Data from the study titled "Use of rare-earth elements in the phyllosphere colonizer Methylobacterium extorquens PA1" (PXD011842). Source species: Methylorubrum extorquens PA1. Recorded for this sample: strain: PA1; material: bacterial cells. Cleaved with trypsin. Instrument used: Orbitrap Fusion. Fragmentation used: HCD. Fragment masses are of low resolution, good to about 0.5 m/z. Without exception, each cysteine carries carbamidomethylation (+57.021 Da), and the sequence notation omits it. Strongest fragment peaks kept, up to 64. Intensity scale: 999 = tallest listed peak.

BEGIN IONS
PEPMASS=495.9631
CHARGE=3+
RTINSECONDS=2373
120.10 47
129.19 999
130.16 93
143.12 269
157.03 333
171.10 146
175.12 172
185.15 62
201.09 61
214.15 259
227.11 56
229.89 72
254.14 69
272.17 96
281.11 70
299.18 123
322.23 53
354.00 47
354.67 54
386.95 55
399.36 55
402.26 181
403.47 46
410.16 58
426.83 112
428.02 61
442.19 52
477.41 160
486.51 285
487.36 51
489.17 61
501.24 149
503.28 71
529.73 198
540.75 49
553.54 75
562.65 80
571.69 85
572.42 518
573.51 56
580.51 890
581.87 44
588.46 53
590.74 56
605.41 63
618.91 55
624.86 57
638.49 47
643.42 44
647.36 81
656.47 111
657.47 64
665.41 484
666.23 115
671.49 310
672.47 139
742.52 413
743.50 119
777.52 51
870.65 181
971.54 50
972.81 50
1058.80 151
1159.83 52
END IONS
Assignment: GVGITSTQAVAVVKR, 99%
Modifications: none; Share of listed intensity explained: 69%; Bonds covered: 12 of 14; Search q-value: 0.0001; Taxon: Methylorubrum extorquens; Measured neutral mass: 1484.867 Da; Order taken from the database: G1-V2, V13-K14
Labelled peaks: a2 129.19, y11++ 580.51, y5 572.42, y13++ 665.41, y7 742.52, b2 157.03, y6 671.49, y9++ 486.51, b3 214.15, y10++ 529.73, y3 402.26, y8 870.65, y1 175.12, y9-H2O++ or y14+++ 477.41, y10 1058.80, y4 501.24, y6 isotope 672.47, y7 isotope 743.50, b14++ or y13-H2O++ 656.47, b14-H2O++ 647.36, y5 isotope 573.51, b9-H2O++ 399.36, y11 1159.83, y9 971.54